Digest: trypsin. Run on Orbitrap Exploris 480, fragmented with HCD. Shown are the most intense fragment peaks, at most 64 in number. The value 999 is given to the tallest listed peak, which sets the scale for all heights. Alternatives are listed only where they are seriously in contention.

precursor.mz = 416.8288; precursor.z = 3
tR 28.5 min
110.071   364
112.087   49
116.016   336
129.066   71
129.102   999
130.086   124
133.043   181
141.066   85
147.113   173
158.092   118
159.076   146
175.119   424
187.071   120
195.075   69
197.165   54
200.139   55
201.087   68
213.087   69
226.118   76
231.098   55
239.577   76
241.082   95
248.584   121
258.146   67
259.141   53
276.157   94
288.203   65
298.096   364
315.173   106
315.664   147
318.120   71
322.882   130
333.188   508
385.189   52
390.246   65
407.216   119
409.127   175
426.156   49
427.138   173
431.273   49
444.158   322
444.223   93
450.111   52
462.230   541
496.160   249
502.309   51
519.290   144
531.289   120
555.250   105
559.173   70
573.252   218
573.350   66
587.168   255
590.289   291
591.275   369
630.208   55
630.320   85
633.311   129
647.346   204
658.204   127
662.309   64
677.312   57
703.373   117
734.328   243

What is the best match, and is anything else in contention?
HC[Carbamidomethyl]EC[Carbamidomethyl]AEEGTR
How sure: 99%

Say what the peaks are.
y4 at 462.230 | y3 at 333.188 | y1 at 175.119 | y5 at 591.275 | imm. H at 110.071 | b2 at 298.096 | b4 at 587.168 | imm. C(cam) at 133.043 | b3-H2O at 409.127 | b3 at 427.138 | b5 at 658.204 | y1-NH3 at 158.092 | y3-H2O at 315.173 | y4-H2O at 444.223 | a4 at 559.173 | y6 at 662.309 | a5 at 630.208 | y2-NH3 at 259.141 | int(C[Carbamidomethyl]EC[Carbamidomethyl]) at 450.111 | imm. R-NH3 at 112.087